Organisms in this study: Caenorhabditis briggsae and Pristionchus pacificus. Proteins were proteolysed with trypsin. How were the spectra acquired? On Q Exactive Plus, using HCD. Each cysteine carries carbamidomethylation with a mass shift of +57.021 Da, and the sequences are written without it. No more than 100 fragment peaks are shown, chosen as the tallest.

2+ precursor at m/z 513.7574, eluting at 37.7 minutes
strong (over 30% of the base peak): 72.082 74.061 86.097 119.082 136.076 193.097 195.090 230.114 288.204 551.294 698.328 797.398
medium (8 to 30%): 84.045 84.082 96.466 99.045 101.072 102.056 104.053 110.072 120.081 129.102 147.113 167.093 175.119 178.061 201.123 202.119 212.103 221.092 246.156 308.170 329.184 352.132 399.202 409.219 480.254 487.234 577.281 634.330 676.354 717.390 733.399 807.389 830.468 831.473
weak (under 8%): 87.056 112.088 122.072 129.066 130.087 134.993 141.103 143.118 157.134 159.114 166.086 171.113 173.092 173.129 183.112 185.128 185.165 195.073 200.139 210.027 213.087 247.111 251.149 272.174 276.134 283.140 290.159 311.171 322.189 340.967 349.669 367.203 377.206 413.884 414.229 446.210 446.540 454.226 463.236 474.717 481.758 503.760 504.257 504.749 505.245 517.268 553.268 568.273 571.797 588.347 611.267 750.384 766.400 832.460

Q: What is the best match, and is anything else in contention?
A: TQVM(+15.99)AASFR (almost certain, 99%)

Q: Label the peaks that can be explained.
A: {"175.119": "y1 +R", "322.189": "y2 +F", "409.219": "y3 +S", "480.254": "y4 +A", "551.294": "y5 +A", "698.328": "y6 +M(+15.99)", "349.669": "y6^2+", "797.398": "y7 +V", "399.202": "y7^2+", "463.236": "y8^2+ +Q", "230.114": "b2 +TQ", "329.184": "b3 +V", "634.330": "y6-CH4SO", "733.399": "y7-CH4SO", "367.203": "y7-CH4SO^2+", "454.226": "y8-H2O^2+", "212.103": "b2-H2O", "213.087": "b2-NH3", "311.171": "b3-H2O", "74.061": "a1", "202.119": "a2", "481.758": "precursor-CH4SO^2+", "504.749": "precursor-H2O^2+", "505.245": "precursor-NH3^2+", "446.210": "QVM(+15.99)A internal", "72.082": "immonium V", "84.045": "immonium Q-NH3", "101.072": "immonium Q", "104.053": "immonium M", "112.088": "immonium R-NH3", "120.081": "immonium F"}

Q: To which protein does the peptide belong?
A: Transaldolase (tald-1, A8WR39, Caenorhabditis briggsae), residues 223 to 231 (not unique: other genes encoding it, 1).

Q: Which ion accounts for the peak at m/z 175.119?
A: The ion y1 accounts for m/z 175.119: the last residue (R), charge 1+.